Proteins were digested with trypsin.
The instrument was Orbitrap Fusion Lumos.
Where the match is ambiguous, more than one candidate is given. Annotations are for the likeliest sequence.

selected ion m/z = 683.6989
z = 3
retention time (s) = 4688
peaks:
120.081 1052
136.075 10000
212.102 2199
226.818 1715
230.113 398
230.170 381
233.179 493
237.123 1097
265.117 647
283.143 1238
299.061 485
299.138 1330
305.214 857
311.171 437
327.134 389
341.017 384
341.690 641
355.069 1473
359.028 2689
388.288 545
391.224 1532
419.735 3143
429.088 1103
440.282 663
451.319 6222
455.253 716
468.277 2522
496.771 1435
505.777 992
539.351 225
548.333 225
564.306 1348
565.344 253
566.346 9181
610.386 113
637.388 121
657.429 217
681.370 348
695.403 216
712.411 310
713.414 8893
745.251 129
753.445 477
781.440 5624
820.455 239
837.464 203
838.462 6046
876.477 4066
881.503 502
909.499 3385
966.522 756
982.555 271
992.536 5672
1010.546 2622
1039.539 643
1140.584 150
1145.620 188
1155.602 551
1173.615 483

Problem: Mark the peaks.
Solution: imm F 120.081 | imm Y 136.075 | internal-GAT-H2O 212.102 | internal-GAT 230.113 | internal-TY-CO 237.123 | internal-TY 265.117 | internal-YY-CO 299.138 | tag ion 305.214 | internal-YY 327.134 | a1 440.282 | y1 451.319 | b1 468.277 | a2 539.351 | y2-H2O 548.333 | y2 566.346 | y3-H2O 695.403 | y3 713.414 | a4 753.445 | b4 781.440 | b5-H2O 820.455 | b5 838.462 | y4 876.477 | a6 881.503 | b6 909.499 | a7 982.555 | b7-H2O 992.536 | b7 1010.546 | y5 1039.539 | y6 1140.584 | a8 1145.620 | b8-H2O 1155.602 | b8 1173.615

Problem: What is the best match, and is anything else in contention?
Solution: [TMTpro]-YVDVGATYYFN[Deamidated]K[TMTpro] [almost certain]

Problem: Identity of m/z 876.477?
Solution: Assignment for m/z 876.477: y4, i.e. the last 4 residues (YFNK), charge 1+.